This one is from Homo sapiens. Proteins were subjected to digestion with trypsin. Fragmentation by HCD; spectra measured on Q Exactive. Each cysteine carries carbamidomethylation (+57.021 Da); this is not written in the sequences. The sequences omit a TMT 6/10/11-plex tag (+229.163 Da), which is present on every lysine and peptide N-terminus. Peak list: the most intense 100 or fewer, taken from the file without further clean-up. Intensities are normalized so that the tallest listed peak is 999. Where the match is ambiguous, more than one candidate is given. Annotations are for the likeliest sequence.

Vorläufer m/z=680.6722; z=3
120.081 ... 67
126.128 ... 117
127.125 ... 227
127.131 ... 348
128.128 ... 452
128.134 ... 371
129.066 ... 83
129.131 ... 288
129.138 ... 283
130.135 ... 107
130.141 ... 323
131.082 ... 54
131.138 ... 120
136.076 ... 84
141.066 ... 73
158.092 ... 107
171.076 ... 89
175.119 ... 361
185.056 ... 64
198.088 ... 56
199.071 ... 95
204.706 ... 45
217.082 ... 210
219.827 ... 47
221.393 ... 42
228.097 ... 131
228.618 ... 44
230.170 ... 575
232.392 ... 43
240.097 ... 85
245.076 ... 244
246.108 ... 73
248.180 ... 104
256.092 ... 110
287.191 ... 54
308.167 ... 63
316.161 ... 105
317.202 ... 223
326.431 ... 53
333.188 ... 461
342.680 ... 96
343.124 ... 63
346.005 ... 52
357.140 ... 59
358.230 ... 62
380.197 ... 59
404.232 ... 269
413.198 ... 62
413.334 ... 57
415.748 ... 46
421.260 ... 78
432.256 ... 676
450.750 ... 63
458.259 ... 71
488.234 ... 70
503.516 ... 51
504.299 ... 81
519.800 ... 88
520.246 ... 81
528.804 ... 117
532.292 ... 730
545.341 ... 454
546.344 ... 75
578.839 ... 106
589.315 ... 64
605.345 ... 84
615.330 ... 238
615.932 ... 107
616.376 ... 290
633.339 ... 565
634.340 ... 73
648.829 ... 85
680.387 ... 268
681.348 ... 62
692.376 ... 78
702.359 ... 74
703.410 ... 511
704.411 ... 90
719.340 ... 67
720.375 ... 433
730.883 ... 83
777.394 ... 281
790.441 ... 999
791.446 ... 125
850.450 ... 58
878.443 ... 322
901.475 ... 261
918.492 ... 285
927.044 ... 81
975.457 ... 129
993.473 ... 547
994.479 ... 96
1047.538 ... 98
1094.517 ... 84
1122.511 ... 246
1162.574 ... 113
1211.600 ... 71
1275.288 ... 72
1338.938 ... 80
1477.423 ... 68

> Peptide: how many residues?
18 amino acid residues.

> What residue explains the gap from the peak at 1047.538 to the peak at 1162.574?
Subtraction gives 115.036, which matches the residue mass of asparagine (N) with deamidation (115.027).

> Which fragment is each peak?
y8 = 790.441, b3 = 532.292, y4 = 432.256, tag ion = 230.170, b4 = 633.339, b8 = 993.473, y7 = 703.410, y3 = 333.188, y5 = 545.341, tag reporter = 128.128, b5 = 720.375, tag reporter = 128.134, y1 = 175.119, tag reporter = 127.131, tag reporter = 130.141, b7 = 878.443, y6 = 616.376, tag reporter = 129.131, y9 = 918.492, tag reporter = 129.138, b6 = 777.394, b2 = 404.232, y9-NH3 = 901.475, b9 = 1122.511, int(N[+0.9840]E) = 245.076, b4-H2O = 615.330, tag reporter = 127.125, b1 = 317.202, int(TN[+0.9840]) = 217.082, int(TSG-H2O) = 228.097, b8-H2O = 975.457, y8 13C = 791.446, tag reporter = 131.138, tag reporter = 126.128, y11 = 1162.574, tag reporter = 130.135, y1-NH3 = 158.092, y3-NH3 = 316.161, y10 = 1047.538, b8 13C = 994.479, int(TN[+0.9840]-H2O) = 199.071, y7 13C = 704.411, a9 = 1094.517, a4 = 605.345, a3 = 504.299, a5 = 692.376, y5 13C = 546.344, b5-H2O = 702.359, int(TSG) = 246.108, b4 13C = 634.340, y9-H2O^2+ = 450.750, a7 = 850.450

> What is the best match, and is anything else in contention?
1. SSQTSGTN[+0.9840]EQSSAIVSAR (99%)

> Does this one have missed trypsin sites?
Missed cleavages: none.